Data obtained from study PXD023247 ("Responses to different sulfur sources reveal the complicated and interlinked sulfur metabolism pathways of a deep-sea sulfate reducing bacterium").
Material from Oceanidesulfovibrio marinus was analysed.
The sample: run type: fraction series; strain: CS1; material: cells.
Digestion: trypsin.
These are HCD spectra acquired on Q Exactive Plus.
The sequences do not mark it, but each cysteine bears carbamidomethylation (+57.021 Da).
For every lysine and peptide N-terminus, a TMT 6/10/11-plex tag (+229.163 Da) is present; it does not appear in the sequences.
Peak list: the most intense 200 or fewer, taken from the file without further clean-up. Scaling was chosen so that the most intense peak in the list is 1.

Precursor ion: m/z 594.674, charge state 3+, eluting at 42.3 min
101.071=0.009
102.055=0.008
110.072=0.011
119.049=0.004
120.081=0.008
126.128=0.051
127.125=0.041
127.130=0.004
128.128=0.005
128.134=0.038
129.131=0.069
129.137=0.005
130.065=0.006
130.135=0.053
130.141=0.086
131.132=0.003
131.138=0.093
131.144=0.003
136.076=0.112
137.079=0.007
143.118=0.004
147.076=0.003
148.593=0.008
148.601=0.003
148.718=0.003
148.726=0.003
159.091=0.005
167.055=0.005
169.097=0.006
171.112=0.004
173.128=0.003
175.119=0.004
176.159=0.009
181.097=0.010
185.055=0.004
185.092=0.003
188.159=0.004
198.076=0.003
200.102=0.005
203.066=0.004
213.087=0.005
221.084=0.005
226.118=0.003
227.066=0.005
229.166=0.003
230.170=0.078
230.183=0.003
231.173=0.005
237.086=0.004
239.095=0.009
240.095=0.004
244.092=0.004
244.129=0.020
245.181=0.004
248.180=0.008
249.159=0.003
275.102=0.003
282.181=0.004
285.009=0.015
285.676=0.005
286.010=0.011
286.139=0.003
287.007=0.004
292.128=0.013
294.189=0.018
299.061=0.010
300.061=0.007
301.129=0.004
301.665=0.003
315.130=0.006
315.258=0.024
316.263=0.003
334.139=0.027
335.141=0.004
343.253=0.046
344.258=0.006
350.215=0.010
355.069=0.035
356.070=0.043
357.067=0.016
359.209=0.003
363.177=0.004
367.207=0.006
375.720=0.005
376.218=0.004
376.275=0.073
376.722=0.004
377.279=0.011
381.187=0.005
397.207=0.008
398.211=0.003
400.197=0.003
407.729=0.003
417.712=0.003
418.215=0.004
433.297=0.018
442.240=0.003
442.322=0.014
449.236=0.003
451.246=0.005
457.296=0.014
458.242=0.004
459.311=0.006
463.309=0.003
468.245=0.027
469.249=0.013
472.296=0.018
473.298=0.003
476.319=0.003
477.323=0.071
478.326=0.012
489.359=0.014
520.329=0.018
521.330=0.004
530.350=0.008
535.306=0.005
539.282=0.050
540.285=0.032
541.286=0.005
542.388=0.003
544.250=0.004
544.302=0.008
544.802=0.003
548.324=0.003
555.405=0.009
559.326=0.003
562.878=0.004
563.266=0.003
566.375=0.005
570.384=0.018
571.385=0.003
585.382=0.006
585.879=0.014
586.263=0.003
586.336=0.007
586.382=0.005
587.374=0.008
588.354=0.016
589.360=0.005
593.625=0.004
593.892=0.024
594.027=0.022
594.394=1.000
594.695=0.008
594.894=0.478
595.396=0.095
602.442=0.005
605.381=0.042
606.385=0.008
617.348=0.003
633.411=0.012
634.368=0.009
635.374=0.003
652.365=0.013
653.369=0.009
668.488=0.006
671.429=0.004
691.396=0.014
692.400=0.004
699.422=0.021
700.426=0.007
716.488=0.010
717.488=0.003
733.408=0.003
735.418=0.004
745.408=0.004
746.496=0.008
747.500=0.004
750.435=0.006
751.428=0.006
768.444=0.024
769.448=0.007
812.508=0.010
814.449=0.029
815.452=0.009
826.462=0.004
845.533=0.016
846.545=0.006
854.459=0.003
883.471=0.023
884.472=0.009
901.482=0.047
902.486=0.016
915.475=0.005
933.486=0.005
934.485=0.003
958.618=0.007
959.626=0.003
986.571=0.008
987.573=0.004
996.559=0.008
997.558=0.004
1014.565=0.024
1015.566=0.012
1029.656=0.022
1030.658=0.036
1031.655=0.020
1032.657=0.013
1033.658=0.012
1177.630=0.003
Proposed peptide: LNLEDSLYQTK, 0.99
Chemical formula: C74[13C]8H134N16[15N]2O25
Calculated mass: 1780.9977 Da
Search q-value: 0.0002
Precursor neutral mass: 1781.000 Da
Peak annotations: 376.28 [y1], 477.32 [y2], 605.38 [y3], 768.44 [y4], 343.25 [b1], 457.30 [b2], 570.38 [b3], 699.42 [b4], 814.45 [b5], 901.48 [b6], 1014.57 [b7], 1177.63 [b8], 459.31 [y2-H2O], 587.37 [y3-H2O], 588.35 [y3-NH3], 294.19 [y3-H2O++], 750.44 [y4-H2O], 375.72 [y4-H2O++], 883.47 [b6-H2O], 996.56 [b7-H2O], 315.26 [a1], 542.39 [a3], 671.43 [a4], 986.57 [a7], 185.06 [internal DS-H2O], 203.07 [internal DS], 292.13 [internal YQ], 101.07 [Q immonium], 102.06 [E immonium], 136.08 [Y immonium], 230.17 [intact tag], 126.13 [reporter ion], 127.13 [reporter ion], 127.13 [reporter ion], 128.13 [reporter ion], 128.13 [reporter ion], 129.13 [reporter ion], 129.14 [reporter ion], 130.14 [reporter ion], 130.14 [reporter ion], 131.13 [reporter ion], 131.14 [reporter ion], 131.14 [reporter ion], 137.08 [Y immonium isotope], 231.17 [intact tag isotope], 316.26 [a1 isotope], 344.26 [b1 isotope], 376.22 [y4-H2O++ isotope], 377.28 [y1 isotope], 478.33 [y2 isotope], 571.39 [b3 isotope], 589.36 [y3-NH3 isotope], 606.39 [y3 isotope], 700.43 [b4 isotope], 769.45 [y4 isotope], 815.45 [b5 isotope], 884.47 [b6-H2O isotope], 902.49 [b6 isotope], 987.57 [a7 isotope], 997.56 [b7-H2O isotope], 1015.57 [b7 isotope]